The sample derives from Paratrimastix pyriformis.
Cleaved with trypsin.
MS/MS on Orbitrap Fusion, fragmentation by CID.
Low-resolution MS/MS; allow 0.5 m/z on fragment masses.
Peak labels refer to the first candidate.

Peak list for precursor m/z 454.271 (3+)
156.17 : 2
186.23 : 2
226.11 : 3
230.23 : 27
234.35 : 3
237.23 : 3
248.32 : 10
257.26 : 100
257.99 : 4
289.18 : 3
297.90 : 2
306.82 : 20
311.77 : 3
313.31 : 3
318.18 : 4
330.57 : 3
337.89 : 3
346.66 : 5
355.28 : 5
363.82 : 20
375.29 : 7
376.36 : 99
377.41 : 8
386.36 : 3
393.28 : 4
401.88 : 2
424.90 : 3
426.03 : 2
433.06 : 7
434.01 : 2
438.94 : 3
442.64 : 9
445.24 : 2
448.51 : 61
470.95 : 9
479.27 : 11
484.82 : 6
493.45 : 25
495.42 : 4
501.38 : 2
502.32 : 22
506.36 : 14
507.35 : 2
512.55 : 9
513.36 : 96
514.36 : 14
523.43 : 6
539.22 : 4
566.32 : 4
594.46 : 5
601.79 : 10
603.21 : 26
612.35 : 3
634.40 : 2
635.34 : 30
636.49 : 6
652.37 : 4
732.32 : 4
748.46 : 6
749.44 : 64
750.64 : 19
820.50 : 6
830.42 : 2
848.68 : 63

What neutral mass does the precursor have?
The value is 1359.791 Da, the product of (m/z − 1.00728) and 3.

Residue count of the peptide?
7 amino acid residues.

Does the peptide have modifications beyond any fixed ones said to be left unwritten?
Yes, the peptide carries a TMT 6/10/11-plex tag on the N-terminus and a TMT 6/10/11-plex tag on K7.

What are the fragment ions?
* 376.36 = y1 +K[+229.1629]
* 513.36 = y2 +H
* 257.26 = y2^2
* 612.35 = y3 +V
* 306.82 = y3^2
* 363.82 = y4^2 +N
* 393.28 = b1 +[+229.1629]-Y
* 506.36 = b2 +L
* 635.34 = b3 +E
* 749.44 = b4 +N
* 375.29 = b4^2
* 848.68 = b5 +V
* 424.90 = b5^2
* 493.45 = b6^2 +H
* 594.46 = y3-H2O
* 830.42 = b5-H2O
* 448.51 = precursor-H2O^3
* 377.41 = y1 iso1
* 507.35 = b2 iso1
* 514.36 = y2 iso1
* 636.49 = b3 iso1
* 750.64 = b4 iso1

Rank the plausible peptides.
1. [+229.1629]-YLENVHK[+229.1629] (99%)

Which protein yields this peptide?
Phosphorylase superfamily protein (PAPYR_2358, A0ABQ8UQ64), residues 47 to 53.

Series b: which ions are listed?
b1, b2, b3, b4, b5 and b6.